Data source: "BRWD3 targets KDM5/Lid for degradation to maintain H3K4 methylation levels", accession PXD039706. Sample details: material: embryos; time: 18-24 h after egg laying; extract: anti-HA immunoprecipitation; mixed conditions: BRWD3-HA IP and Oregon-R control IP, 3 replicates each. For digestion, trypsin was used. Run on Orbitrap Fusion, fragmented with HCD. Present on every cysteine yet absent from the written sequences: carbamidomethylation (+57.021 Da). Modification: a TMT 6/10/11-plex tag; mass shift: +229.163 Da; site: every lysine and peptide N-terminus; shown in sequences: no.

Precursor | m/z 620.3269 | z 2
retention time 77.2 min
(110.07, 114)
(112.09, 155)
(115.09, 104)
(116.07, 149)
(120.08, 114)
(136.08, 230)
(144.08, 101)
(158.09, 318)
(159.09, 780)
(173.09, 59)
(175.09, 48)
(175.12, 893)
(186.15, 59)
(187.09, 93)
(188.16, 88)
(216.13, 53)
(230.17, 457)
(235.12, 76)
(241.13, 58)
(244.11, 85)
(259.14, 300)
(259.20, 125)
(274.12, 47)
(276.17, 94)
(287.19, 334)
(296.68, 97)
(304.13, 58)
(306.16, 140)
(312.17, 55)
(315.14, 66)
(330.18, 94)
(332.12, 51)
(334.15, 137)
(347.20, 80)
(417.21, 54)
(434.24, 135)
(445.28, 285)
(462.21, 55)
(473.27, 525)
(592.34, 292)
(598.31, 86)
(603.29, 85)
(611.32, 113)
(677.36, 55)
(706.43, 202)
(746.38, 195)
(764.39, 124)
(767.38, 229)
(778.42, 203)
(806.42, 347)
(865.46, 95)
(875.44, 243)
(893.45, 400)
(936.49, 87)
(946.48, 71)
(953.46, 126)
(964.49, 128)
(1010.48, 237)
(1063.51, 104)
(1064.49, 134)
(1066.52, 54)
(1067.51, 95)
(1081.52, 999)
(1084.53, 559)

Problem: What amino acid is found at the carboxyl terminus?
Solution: Arginine (R)

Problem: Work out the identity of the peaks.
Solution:
175.12  y1 +R
276.17  y2 +T
347.20  y3 +A
434.24  y4 +S
767.38  y6 +FW
953.46  y7 +W
287.19  b1 +G
473.27  b2 +W
806.42  b4 +FW
893.45  b5 +S
964.49  b6 +A
158.09  y1-NH3
259.14  y2-NH3
330.18  y3-NH3
417.21  y4-NH3
603.29  y5-NH3
875.44  b5-H2O
946.48  b6-H2O
259.20  a1
445.28  a2
592.34  a3
778.42  a4
865.46  a5
936.49  a6
611.32  prec-H2O++
173.09  int(AT)
274.12  int(WS)
306.16  int(WF-CO)
334.15  int(WF)
112.09  R-NH3 immonium
120.08  F immonium
159.09  W immonium
230.17  whole tag

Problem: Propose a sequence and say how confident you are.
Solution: GWFWSATR
Estimated confidence: 99%

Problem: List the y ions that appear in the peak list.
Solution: y1, y2, y3, y4, y6 and y7.